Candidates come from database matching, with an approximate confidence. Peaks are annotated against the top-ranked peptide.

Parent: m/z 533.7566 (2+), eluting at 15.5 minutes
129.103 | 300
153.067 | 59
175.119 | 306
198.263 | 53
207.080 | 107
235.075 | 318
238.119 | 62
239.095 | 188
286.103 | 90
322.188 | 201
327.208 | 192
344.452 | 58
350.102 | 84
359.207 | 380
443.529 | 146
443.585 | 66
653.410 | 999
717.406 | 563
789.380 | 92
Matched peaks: 175.12: y1, 207.08: a2, 235.08: b2, 286.10: b3-CH4SO, 327.21: y6-CH4SO++, 350.10: b3, 359.21: y6++, 653.41: y6-CH4SO, 717.41: y6
Plausible peptides:
* M(ox)SDPGM(ox)IKR - fairly high
Matched intensity: 71%; Bonds covered: 3 of 8; Source protein: Pyridoxal 5'-phosphate synthase subunit PdxS (pdxS, A0A0B7GZH6); Precursor neutral mass: 1065.499 Da

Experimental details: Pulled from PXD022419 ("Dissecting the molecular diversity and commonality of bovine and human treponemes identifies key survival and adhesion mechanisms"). The sample: material: cell pellet. Digestion of the proteins employed trypsin. Acquired on Q Exactive.